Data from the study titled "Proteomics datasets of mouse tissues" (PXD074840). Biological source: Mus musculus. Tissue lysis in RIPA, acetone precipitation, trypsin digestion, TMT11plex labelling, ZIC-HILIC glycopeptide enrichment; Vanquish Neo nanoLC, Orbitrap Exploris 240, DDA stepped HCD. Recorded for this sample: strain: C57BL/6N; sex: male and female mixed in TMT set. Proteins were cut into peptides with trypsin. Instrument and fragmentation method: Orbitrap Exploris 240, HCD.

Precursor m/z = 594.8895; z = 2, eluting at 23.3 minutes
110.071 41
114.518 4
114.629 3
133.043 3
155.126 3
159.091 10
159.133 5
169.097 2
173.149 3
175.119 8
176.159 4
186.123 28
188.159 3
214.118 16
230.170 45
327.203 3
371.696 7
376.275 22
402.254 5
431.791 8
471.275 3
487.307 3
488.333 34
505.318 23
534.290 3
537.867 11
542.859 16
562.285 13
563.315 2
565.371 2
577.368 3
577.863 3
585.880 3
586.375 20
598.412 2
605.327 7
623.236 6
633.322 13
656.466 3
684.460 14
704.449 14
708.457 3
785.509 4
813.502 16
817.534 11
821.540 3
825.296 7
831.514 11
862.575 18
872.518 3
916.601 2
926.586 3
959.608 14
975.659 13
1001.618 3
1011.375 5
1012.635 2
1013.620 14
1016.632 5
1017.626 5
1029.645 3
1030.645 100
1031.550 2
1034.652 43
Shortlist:
1. ALAAK(+229.16)EK(+229.16) (0.80)
Neutral mass: 1187.764 Da
Ions assigned:
ion	m/z
y1	376.275
y2	505.318
y3	862.575
b4	327.203
b5	684.460
b6	813.502
y2-H2O	487.307
a5	656.466
a6	785.509
precursor-H2O++	585.880
precursor-NH3++	586.375
whole tag	230.170